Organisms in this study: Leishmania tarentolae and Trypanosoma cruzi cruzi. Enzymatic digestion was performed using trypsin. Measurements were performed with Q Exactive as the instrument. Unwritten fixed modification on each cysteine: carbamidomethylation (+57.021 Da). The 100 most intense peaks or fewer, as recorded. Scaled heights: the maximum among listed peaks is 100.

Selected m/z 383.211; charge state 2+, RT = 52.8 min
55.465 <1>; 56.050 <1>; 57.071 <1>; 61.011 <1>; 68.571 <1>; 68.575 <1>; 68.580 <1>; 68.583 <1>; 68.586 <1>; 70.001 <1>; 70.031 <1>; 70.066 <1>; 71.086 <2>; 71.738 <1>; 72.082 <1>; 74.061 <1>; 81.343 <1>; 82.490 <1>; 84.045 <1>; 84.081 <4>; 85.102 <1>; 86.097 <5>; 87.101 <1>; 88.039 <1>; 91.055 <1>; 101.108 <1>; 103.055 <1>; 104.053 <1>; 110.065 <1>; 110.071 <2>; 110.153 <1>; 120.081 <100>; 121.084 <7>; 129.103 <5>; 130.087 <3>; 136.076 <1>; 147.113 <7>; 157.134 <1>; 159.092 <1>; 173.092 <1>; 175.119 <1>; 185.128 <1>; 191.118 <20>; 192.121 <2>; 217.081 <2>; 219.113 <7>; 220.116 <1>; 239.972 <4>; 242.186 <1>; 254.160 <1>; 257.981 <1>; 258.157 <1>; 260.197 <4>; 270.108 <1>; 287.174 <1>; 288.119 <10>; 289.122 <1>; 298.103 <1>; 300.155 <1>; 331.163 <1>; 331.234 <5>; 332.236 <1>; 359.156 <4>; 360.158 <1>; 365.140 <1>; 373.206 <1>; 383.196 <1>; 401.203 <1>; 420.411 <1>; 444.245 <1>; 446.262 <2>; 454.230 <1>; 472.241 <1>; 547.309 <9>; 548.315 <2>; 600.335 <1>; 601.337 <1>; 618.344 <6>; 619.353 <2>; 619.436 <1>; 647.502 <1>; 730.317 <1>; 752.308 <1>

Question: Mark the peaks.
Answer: imm(T) = 74.061; imm(K-NH3) = 84.081; imm(L/I) = 86.097; imm(L/I) M+1 = 87.101; imm(D) = 88.039; imm(K) = 101.108; imm(F) = 120.081; imm(F) M+1 = 121.084; y(1)-H2O = 129.103; y(1)-NH3 = 130.087; y(1) = 147.113; int(AL-CO) = 157.134; int(AT) = 173.092; int(AL) = 185.128; a(2) = 191.118; a(2) M+1 = 192.121; int(TD) = 217.081; b(2) = 219.113; b(2) M+1 = 220.116; y(2)-H2O = 242.186; y(2) = 260.197; int(ATD-H2O) = 270.108; int(ATD) = 288.119; int(ATD) M+1 = 289.122; int(DAL) = 300.155; y(3) = 331.234; y(3) M+1 = 332.236; int(ATDA) = 359.156; int(ATDA) M+1 = 360.158; int(TDAL) = 401.203; y(4) = 446.262; y(5) = 547.309; y(5) M+1 = 548.315; y(6)-H2O = 600.335; y(6)-H2O M+1 = 601.337; y(6) = 618.344; y(6) M+1 = 619.353

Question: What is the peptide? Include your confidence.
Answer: FATDALK (prob. 99%)

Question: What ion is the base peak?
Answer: The peak at m/z 120.081 is imm(F): the immonium ion of phenylalanine.

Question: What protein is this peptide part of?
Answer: Uncharacterized protein (LtaPh_2706400, A0A640KK59, Leishmania tarentolae), residues 381 to 387.